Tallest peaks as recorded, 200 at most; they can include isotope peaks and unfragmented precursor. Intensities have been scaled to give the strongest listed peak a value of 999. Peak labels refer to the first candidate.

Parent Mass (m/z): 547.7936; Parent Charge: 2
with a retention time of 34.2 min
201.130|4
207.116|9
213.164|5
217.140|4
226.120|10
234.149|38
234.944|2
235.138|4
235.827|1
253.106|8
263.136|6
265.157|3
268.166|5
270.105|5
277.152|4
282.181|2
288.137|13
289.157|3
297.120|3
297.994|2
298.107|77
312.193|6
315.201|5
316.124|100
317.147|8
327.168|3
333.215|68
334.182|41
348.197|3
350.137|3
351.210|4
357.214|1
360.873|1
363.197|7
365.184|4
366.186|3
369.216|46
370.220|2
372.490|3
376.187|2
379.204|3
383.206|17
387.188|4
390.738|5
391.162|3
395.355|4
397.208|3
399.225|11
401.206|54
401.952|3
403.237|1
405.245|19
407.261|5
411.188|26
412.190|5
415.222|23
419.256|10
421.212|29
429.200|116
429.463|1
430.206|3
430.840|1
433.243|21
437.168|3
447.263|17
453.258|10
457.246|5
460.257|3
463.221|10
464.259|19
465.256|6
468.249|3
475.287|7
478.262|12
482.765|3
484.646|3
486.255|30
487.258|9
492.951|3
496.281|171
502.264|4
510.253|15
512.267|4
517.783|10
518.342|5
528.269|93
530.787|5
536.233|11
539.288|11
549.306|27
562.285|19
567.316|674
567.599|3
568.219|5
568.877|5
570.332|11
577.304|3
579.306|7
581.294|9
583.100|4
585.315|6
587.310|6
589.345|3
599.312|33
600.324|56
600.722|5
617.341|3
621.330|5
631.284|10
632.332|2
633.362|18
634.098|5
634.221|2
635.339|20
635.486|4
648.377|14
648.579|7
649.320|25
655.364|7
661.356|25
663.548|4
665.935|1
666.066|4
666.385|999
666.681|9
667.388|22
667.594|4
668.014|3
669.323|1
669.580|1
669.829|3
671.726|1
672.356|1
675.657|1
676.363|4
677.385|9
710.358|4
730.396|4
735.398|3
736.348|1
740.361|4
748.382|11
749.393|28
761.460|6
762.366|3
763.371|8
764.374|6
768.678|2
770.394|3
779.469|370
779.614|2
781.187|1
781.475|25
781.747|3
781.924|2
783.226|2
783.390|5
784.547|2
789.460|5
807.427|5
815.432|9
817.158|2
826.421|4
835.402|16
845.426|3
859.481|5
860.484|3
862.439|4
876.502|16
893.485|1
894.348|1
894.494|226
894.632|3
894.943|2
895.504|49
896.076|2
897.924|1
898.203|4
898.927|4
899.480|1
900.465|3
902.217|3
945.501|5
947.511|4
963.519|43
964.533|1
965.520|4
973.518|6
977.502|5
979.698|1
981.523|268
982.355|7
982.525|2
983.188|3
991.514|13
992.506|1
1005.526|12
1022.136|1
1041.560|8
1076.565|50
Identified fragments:
ion	m/z
y2 +SK	234.149
y3 +V	333.215
y4 +Y	496.281
y5 +A	567.316
y6 +V	666.385
y7 +L	779.469
y8 +D	894.494
y9 +S	981.523
b4	429.200
b5 +V	528.269
b6 +A	599.312
b7 +Y	762.366
y3-H2O	315.201
y6-H2O	648.377
y7-H2O	761.460
y9-H2O	963.519
b3-H2O	298.107
b4-H2O	411.188
b5-H2O	510.253
b6-H2O	581.294
a4	401.206
int. DLVA	399.225
int. SDLV	415.222
int. AYVS	421.212
int. VAYV	433.243
int. LVAY	447.263
b4-H2O isotope	412.190
b4 isotope	430.206
y6 isotope	667.388
y8 isotope	895.504
y9 isotope	982.525
Peptide candidates:
  [+42.0106]-ASDLVAYVSK	confident, 99%
PTMs: acetylation on the N-terminus; Chemical formula: C49H79N11O17; Precursor mass error: +6.5 ppm; From protein: Eukaryotic translation initiation factor 3 subunit M (AM587_10012272, W2MJJ7); Measured neutral mass: 1093.573 Da; Stretches of unproven order: S9-K10

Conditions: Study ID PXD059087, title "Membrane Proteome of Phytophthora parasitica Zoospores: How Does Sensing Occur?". Taxonomy: Phytophthora nicotianae. Conditions of this sample: material: zoospore flagella membrane fraction; time: zoospore stage; medium: V8 liquid medium, then 2% water agar for 7 days, zoospores released in water; extract: membrane-enriched (Mem-PER), SDS-PAGE gel band in-gel tryptic digest. The protein sample was treated with trypsin for digestion. MS/MS acquired on timsTOF Pro.